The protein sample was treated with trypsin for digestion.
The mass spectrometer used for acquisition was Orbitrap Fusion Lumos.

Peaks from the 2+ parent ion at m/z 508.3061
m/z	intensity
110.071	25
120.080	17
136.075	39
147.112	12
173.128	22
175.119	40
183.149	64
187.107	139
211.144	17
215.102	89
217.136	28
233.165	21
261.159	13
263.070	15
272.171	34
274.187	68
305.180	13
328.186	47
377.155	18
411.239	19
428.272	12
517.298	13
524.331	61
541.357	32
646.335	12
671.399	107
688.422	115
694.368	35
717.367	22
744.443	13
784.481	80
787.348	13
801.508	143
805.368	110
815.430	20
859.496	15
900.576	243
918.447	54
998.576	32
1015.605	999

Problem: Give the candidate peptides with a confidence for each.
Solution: DVLFIRPR
Confidence in the match: 99%

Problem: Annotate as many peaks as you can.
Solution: precursor at 1015.605, y7 at 900.576, y6 at 801.508, a2 at 187.107, y5 at 688.422, y5-17 at 671.399, b2 at 215.102, y6-17 at 784.481, y4-17 at 524.331, b3 at 328.186, y1 at 175.119, y2 at 272.171, y4 at 541.357, int LF-28 at 233.165, immonium F at 120.080, int LF at 261.159, b6 at 744.443, y3 at 428.272

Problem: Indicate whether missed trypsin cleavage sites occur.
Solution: No, none.

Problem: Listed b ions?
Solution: b2, b3 and b6.